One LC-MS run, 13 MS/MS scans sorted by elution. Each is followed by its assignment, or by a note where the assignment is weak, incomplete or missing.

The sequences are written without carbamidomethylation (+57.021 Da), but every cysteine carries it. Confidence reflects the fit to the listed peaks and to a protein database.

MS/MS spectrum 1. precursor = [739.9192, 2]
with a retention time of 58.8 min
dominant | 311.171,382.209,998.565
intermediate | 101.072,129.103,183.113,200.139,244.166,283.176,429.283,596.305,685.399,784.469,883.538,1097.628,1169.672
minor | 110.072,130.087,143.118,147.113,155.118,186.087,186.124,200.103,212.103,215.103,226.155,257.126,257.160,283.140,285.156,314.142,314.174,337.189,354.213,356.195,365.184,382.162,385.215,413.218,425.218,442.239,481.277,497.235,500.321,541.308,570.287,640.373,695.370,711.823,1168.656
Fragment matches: 147.113 -> y_1+ +K; 244.166 -> y_2+ +P; 429.283 -> y_4+ +GK; 500.321 -> y_5+ +A; 685.399 -> y_7+ +GQ; 784.469 -> y_8+ +V; 883.538 -> y_9+ +V; 998.565 -> y_10+ +D; 1097.628 -> y_11+ +V; 183.113 -> b_2+ +[Delta:H(2)C(2)]-VG; 311.171 -> b_3+ +Q; 382.209 -> b_4+ +A; 481.277 -> b_5+ +V; 596.305 -> b_6+ +D; 695.370 -> b_7+ +V; 129.103 -> y_1-H2O+; 130.087 -> y_1-NH3+; 226.155 -> y_2-H2O+; 365.184 -> b_4-NH3+; 155.118 -> a_2+; 283.176 -> a_3+; 354.213 -> a_4+; 186.087 -> int(GQ); 186.124 -> int(GK); 200.103 -> int(QA); 215.103 -> int(VD); 257.126 -> int(GQA); 257.160 -> int(AGK); 285.156 -> int(VGQ); 356.195 -> int(GQAV); 101.072 -> imm Q
What it could be:
  [Delta:H(2)C(2)]-VGQAVDVVGQAGKPK: 90%
Intensity explained: 85%
Protein: 26S proteasome non-ATPase regulatory subunit 2 (PSMD2, Q13200)

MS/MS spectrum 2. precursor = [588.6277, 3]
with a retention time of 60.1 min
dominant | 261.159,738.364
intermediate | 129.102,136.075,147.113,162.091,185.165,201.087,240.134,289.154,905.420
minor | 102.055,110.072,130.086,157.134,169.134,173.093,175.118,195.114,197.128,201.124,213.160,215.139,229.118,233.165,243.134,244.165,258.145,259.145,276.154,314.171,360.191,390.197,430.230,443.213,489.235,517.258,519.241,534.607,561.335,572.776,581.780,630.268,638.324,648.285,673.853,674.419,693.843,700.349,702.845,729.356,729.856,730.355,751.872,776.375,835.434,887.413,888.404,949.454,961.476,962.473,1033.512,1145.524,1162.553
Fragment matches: 147.113 -> y_1+ +K; 276.154 -> y_2+ +E; 390.197 -> y_3+ +N; 519.241 -> y_4+ +E; 648.285 -> y_5+ +E; 776.375 -> y_6+ +K; 905.420 -> y_7+ +E; 1033.512 -> y_8+ +K; 517.258 -> y_8++; 1162.553 -> y_9+ +E; 581.780 -> y_9++; 638.324 -> y_10++ +I; 702.845 -> y_11++ +E; 738.364 -> y_12++ +A; 289.154 -> b_2+ +[Delta:H(2)C(2)]-YV; 360.191 -> b_3+ +A; 489.235 -> b_4+ +E; 430.230 -> b_7++ +IEK; 129.102 -> y_1-H2O+; 130.086 -> y_1-NH3+; 258.145 -> y_2-H2O+; 630.268 -> y_5-H2O+; 887.413 -> y_7-H2O+; 888.404 -> y_7-NH3+; 1145.524 -> y_9-NH3+; 572.776 -> y_9-H2O++; 693.843 -> y_11-H2O++; 729.356 -> y_12-H2O++; 729.856 -> y_12-NH3++; 162.091 -> a_1+; 261.159 -> a_2+; 173.093 -> int(AE-CO); 201.087 -> int(AE); 215.139 -> int(EI-CO); 243.134 -> int(EI); 314.171 -> int(AEI); 443.213 -> int(AEIE); 102.055 -> imm E; 136.075 -> imm Y; 730.355 -> y_12-NH3++ iso1
What it could be:
  [Delta:H(2)C(2)]-YVAEIEKEKEENEK: 80%

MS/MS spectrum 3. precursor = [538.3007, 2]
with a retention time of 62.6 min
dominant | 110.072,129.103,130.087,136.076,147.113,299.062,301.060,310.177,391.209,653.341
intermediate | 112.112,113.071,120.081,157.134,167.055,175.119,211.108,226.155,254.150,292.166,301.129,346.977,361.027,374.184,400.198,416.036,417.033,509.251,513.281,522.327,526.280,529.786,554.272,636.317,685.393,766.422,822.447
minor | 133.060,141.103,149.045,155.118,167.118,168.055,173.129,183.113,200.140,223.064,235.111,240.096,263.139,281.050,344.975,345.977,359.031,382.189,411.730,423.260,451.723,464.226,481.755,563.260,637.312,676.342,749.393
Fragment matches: 147.113 -> y_1+ +K; 310.177 -> y_2+ +Y; 423.260 -> y_3+ +L; 522.327 -> y_4+ +V; 685.393 -> y_5+ +Y; 822.447 -> y_6+ +H; 411.730 -> y_6++; 254.150 -> b_2+ +[Delta:H(2)C(2)]-LN; 391.209 -> b_3+ +H; 554.272 -> b_4+ +Y; 653.341 -> b_5+ +V; 766.422 -> b_6+ +L; 129.103 -> y_1-H2O+; 130.087 -> y_1-NH3+; 292.166 -> y_2-H2O+; 374.184 -> b_3-NH3+; 636.317 -> b_5-NH3+; 749.393 -> b_6-NH3+; 112.112 -> a_1+; 226.155 -> a_2+; 526.280 -> a_4+; 529.786 -> prec-NH3++; 263.139 -> int(YV); 301.129 -> int(HY); 400.198 -> int(HYV); 513.281 -> int(HYVL); 110.072 -> imm H; 136.076 -> imm Y
What it could be:
  [Delta:H(2)C(2)]-LNHYVLYK: 90%
Intensity explained: 65%
Protein: 26S proteasome non-ATPase regulatory subunit 3 (PSMD3, O43242)

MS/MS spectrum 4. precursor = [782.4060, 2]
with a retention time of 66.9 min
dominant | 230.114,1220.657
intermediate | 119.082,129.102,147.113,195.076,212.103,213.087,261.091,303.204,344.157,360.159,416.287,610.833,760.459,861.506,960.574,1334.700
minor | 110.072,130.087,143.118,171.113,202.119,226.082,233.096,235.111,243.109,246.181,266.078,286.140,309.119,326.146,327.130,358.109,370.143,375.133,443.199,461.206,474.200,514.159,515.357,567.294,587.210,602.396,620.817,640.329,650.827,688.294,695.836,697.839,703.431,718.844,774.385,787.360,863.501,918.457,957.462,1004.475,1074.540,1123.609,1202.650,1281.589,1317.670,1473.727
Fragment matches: 147.113 -> y_1+ +K; 246.181 -> y_2+ +V; 303.204 -> y_3+ +G; 416.287 -> y_4+ +L; 515.357 -> y_5+ +V; 703.431 -> y_7+ +TS; 760.459 -> y_8+ +G; 861.506 -> y_9+ +T; 960.574 -> y_10+ +V; 1123.609 -> y_11+ +M[Dioxidation]; 1220.657 -> y_12+ +P; 610.833 -> y_12++; 1334.700 -> y_13+ +N; 230.114 -> b_2+ +TQ; 344.157 -> b_3+ +N; 129.102 -> y_1-H2O+; 130.087 -> y_1-NH3+; 1202.650 -> y_12-H2O+; 1317.670 -> y_13-NH3+; 212.103 -> b_2-H2O+; 213.087 -> b_2-NH3+; 326.146 -> b_3-H2O+; 327.130 -> b_3-NH3+; 587.210 -> b_5-NH3+; 202.119 -> a_2+; 143.118 -> int(LG-CO); 171.113 -> int(LG); 233.096 -> int(PM[Dioxidation]-CO); 243.109 -> int(QN); 261.091 -> int(PM[Dioxidation]); 360.159 -> int(PM[Dioxidation]V); 375.133 -> int(NPM[Dioxidation]); 461.206 -> int(PM[Dioxidation]VT); 474.200 -> int(NPM[Dioxidation]V)
What it could be:
  TQNPM[Dioxidation]VTGTSVLGVK: 90%
Formula: C65H114N18O24S
Intensity explained: 76%
Protein: Proteasome subunit beta type-4 (PSMB4, P28070)

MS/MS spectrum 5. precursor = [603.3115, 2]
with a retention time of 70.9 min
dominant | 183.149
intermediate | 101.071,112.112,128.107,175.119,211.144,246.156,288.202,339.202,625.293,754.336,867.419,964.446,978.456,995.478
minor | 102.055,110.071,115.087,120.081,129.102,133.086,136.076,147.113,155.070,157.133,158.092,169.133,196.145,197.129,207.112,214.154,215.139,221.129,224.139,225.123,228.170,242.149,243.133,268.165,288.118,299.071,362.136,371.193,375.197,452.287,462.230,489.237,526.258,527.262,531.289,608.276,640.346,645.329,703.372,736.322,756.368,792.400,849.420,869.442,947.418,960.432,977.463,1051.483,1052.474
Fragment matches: 175.119 -> y_1+ +R; 246.156 -> y_2+ +A; 375.197 -> y_3+ +E; 462.230 -> y_4+ +S; 625.293 -> y_5+ +Y; 754.336 -> y_6+ +E; 867.419 -> y_7+ +L; 995.478 -> y_8+ +Q; 211.144 -> b_2+ +[Delta:H(2)C(2)]-AI; 339.202 -> b_3+ +Q; 452.287 -> b_4+ +L; 158.092 -> y_1-NH3+; 736.322 -> y_6-H2O+; 977.463 -> y_8-H2O+; 978.456 -> y_8-NH3+; 489.237 -> y_8-H2O++; 183.149 -> a_2+; 214.154 -> int(IQ-CO); 215.139 -> int(LE-CO); 225.123 -> int(LE-H2O); 242.149 -> int(IQ); 243.133 -> int(LE); 288.118 -> int(SEA); 371.193 -> int(QLE); 101.071 -> imm Q; 102.055 -> imm E; 136.076 -> imm Y
What it could be:
  [Delta:H(2)C(2)]-AIQLEYSEAR: 85%
Intensity explained: 68%
Protein: 26S proteasome non-ATPase regulatory subunit 3 (PSMD3, O43242)

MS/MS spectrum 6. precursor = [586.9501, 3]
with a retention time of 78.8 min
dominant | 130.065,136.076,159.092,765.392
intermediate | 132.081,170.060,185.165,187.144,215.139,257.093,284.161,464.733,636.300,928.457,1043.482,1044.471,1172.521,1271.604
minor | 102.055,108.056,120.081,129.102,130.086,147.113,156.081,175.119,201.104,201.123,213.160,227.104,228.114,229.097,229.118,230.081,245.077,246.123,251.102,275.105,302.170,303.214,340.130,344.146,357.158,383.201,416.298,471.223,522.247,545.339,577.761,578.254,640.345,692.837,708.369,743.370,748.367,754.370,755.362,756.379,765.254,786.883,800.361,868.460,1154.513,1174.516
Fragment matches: 147.113 -> y_1+ +K; 303.214 -> y_2+ +R; 416.298 -> y_3+ +L; 545.339 -> y_4+ +E; 708.369 -> y_5+ +M[Dioxidation]; 765.392 -> y_6+ +G; 383.201 -> y_6++; 928.457 -> y_7+ +Y; 464.733 -> y_7++; 1043.482 -> y_8+ +D; 522.247 -> y_8++; 1172.521 -> y_9+ +E; 1271.604 -> y_10+ +V; 636.300 -> y_10++; 692.837 -> y_11++ +L; 743.370 -> y_12++ +T; 786.883 -> y_13++ +S; 129.102 -> y_1-H2O+; 130.086 -> y_1-NH3+; 748.367 -> y_6-NH3+; 1154.513 -> y_9-H2O+; 577.761 -> y_9-H2O++; 578.254 -> y_9-NH3++; 357.158 -> b_3-H2O+; 246.123 -> a_2+; 185.165 -> int(LV-CO); 187.144 -> int(TL-CO); 201.123 -> int(VE-CO); 213.160 -> int(LV); 215.139 -> int(TL); 229.118 -> int(VE); 245.077 -> int(ED); 284.161 -> int(STL-H2O); 302.170 -> int(STL); 344.146 -> int(VED); 102.055 -> imm E; 136.076 -> imm Y; 159.092 -> imm W
What it could be:
  WSTLVEDYGM[Dioxidation]ELRK: 90%
Formula: C77H119N19O26S
Intensity explained: 73%
Protein: 26S proteasome non-ATPase regulatory subunit 12 (PSMD12, O00232)

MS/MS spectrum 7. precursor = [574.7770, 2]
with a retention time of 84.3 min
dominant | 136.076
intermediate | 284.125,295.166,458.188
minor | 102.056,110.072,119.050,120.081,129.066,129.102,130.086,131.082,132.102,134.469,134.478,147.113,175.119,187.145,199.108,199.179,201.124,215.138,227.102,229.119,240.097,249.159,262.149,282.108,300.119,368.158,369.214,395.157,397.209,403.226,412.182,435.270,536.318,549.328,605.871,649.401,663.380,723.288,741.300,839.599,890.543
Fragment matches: 132.102 -> y_1+ +L; 295.166 -> y_2+ +Y; 300.119 -> b_2+ +[Acetyl]-QE; 458.188 -> b_4+ +GT; 741.300 -> b_7+ +PEG; 282.108 -> b_2-H2O+; 723.288 -> b_7-H2O+; 199.108 -> int(TP); 227.102 -> int(PE); 284.125 -> int(PEG); 397.209 -> int(PEGL); 102.056 -> imm E; 136.076 -> imm Y
What it could be:
  [Acetyl]-QEGTPEGLYL: 85%
Formula: C51H77N11O19
Intensity explained: 67%
Protein: 26S proteasome regulatory subunit 4 (PSMC1, P62191)

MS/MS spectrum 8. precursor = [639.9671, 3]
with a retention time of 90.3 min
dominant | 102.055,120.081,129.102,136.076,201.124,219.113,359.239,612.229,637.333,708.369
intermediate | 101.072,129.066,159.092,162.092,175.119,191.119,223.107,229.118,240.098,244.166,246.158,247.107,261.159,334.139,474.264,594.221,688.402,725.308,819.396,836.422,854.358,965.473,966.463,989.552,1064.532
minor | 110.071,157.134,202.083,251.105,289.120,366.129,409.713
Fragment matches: 175.119 -> y_1+ +R; 246.158 -> y_2+ +A; 359.239 -> y_3+ +L; 474.264 -> y_4+ +D; 637.333 -> y_5+ +Y; 708.369 -> y_6+ +A; 836.422 -> y_7+ +Q; 965.473 -> y_8+ +E; 1064.532 -> y_9+ +V; 247.107 -> b_2+ +[Delta:H(2)C(2)]-GY; 334.139 -> b_3+ +S; 612.229 -> b_5+ +YD; 725.308 -> b_6+ +L; 854.358 -> b_7+ +E; 819.396 -> y_7-NH3+; 409.713 -> y_7-H2O++; 594.221 -> b_5-H2O+; 219.113 -> a_2+; 201.124 -> int(DL-CO); 223.107 -> int(YS-CO); 229.118 -> int(DL); 251.105 -> int(YS); 366.129 -> int(SYD); 101.072 -> imm Q; 102.055 -> imm E; 136.076 -> imm Y
What it could be:
  [Delta:H(2)C(2)]-GYSYDLEVEQAYDLAR: 85%
Intensity explained: 72%
Protein: Proteasome subunit beta type-5 (PSMB5, P28074)

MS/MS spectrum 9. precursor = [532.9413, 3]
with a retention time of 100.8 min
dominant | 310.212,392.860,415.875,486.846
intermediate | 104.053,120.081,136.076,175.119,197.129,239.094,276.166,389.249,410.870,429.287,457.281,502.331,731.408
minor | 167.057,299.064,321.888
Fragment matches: 175.119 -> y_1+ +R; 276.166 -> y_2+ +T; 389.249 -> y_3+ +I; 502.331 -> y_4+ +L; 731.408 -> y_6+ +ND; 197.129 -> b_2+ +[Delta:H(2)C(2)]-IG; 310.212 -> b_3+ +L; 457.281 -> b_4+ +F; 429.287 -> a_4+; 104.053 -> imm M; 120.081 -> imm F; 136.076 -> imm Y
What it could be:
  [Delta:H(2)C(2)]-IGLFYMDNDLITR: 90%
Intensity explained: 51%
Protein: 26S proteasome non-ATPase regulatory subunit 6 (PSMD6, Q15008)

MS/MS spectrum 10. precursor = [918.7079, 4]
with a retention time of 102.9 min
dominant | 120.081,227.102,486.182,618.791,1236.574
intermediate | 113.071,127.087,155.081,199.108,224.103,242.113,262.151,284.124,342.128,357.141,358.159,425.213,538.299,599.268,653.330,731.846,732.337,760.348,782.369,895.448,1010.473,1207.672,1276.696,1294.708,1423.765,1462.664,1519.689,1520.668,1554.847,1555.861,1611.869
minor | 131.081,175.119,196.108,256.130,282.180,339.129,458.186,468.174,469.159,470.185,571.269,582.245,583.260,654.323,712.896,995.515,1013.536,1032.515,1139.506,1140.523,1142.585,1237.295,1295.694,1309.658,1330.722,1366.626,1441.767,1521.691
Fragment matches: 175.119 -> y_1+ +R; 262.151 -> y_2+ +S; 425.213 -> y_3+ +Y; 538.299 -> y_4+ +L; 653.330 -> y_5+ +D; 782.369 -> y_6+ +E; 895.448 -> y_7+ +L; 1010.473 -> y_8+ +D; 1236.574 -> y_10+ +PE; 618.791 -> y_10++; 1462.664 -> y_12+ +PE; 731.846 -> y_12++; 1519.689 -> y_13+ +G; 760.348 -> y_13++; 242.113 -> b_2+ +[Acetyl]-AQ; 357.141 -> b_3+ +D; 486.182 -> b_4+ +E; 599.268 -> b_5+ +I; 1309.658 -> b_12+; 224.103 -> b_2-H2O+; 339.129 -> b_3-H2O+; 468.174 -> b_4-H2O+; 469.159 -> b_4-NH3+; 582.245 -> b_5-NH3+; 458.186 -> a_4+; 571.269 -> a_5+; 127.087 -> int(GP-CO); 155.081 -> int(GP); 199.108 -> int(PE-CO); 227.102 -> int(PE); 282.180 -> int(IPA); 284.124 -> int(GPE); 342.128 -> int(PED); 358.159 -> int(DEI); 120.081 -> imm F
What it could be:
  [Acetyl]-AQDEIPALSVSRPQTGLSFLGPEPEDLEDLYSR: 85%
Formula: C161H251N41O57
Intensity explained: 76%
Protein: 26S proteasome regulatory subunit 6B (PSMC4, P43686)

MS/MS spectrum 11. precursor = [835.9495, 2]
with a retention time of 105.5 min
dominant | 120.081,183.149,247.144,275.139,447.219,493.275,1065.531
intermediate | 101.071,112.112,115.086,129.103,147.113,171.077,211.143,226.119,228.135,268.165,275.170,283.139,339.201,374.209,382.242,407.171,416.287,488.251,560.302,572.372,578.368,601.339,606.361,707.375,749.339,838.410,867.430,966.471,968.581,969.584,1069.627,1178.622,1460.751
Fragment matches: 147.113 -> y_1+ +K; 275.170 -> y_3+ +GA; 447.219 -> y_5+ +GD; 560.302 -> y_6+ +I; 707.375 -> y_7+ +F; 838.410 -> y_8+ +M; 966.471 -> y_9+ +Q; 1065.531 -> y_10+ +V; 1178.622 -> y_11+ +L; 1460.751 -> y_14+ +GPQ; 211.143 -> b_2+ +[Delta:H(2)C(2)]-LA; 268.165 -> b_3+ +G; 493.275 -> b_5+ +PQ; 606.361 -> b_6+ +L; 129.103 -> y_1-H2O+; 112.112 -> a_1+; 183.149 -> a_2+; 578.368 -> a_6+; 226.119 -> int(PQ); 228.135 -> int(VQ); 283.139 -> int(GPQ); 339.201 -> int(PQL); 407.171 -> int(QMF); 101.071 -> imm Q; 120.081 -> imm F
What it could be:
  [Delta:H(2)C(2)]-LAGPQLVQMFIGDGAK: 85%
Intensity explained: 62%
Protein: 26S proteasome regulatory subunit 6A (PSMC3, P17980)

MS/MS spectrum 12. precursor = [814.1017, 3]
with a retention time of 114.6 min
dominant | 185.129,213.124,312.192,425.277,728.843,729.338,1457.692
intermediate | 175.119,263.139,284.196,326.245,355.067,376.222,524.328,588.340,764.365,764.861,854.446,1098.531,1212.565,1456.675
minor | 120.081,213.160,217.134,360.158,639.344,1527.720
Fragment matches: 175.119 -> y_1+ +R; 524.328 -> y_4+ +LVH; 854.446 -> y_7+ +QSD; 1212.565 -> y_10+ +DNE; 1456.675 -> y_12+ +PF; 728.843 -> y_12++; 1527.720 -> y_13+ +A; 764.365 -> y_13++; 213.124 -> b_2+ +[Delta:H(2)C(2)]-SV; 312.192 -> b_3+ +V; 425.277 -> b_4+ +L; 588.340 -> b_5+ +Y; 185.129 -> a_2+; 284.196 -> a_3+; 213.160 -> int(VL); 263.139 -> int(YV); 326.245 -> int(VIL); 360.158 -> int(PFD); 376.222 -> int(VLY); 120.081 -> imm F; 729.338 -> y_12++ iso1; 764.861 -> y_13++ iso1
What it could be:
  [Delta:H(2)C(2)]-SVVLYVILAPFDNEQSDLVHR: 85%
Intensity explained: 88%
Protein: 26S proteasome non-ATPase regulatory subunit 12 (PSMD12, O00232)

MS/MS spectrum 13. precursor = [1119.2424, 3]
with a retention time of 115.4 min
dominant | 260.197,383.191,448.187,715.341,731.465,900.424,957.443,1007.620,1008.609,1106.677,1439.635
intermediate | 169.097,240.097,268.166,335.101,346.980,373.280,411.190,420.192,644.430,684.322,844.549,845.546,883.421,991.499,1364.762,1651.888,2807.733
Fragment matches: 260.197 -> y_2+ +LK; 373.280 -> y_3+ +L; 644.430 -> y_6+ +SLA; 731.465 -> y_7+ +S; 844.549 -> y_8+ +I; 1007.620 -> y_9+ +Y; 1106.677 -> y_10+ +V; 448.187 -> b_5+; 715.341 -> b_8+ +PGL; 900.424 -> b_10+ +GQ; 957.443 -> b_11+ +G; 420.192 -> a_5+; 169.097 -> int(AP); 268.166 -> int(PGL); 335.101 -> int(GGGM[Dioxidation]); 383.191 -> int(PAVD); 411.190 -> int(PPTD); 845.546 -> y_8+ iso1
What it could be:
  LGGGM[Dioxidation]PGLGQGPPTDAPAVDTAEQVYISSLALLK: 35%

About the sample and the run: Sample: Homo sapiens. Formaldehyde cross-linking, lysis with bortezomib, anti-FLAG agarose pull-down, 3xFLAG peptide elution, decrosslinking in LDS buffer, short SDS-PAGE, in-gel trypsin digestion, LC-MS/MS on Q Exactive. Experimental condition: strain: HCT116; material: cells; genotype: PSMD6-EGFP-3xFLAG knock-in (homozygous); treatment: formaldehyde cross-linking 0.2%; extract: anti-FLAG pull-down, FLAG peptide elution. Proteolytic enzyme: trypsin. Mass spectrometer Q Exactive, fragmentation HCD.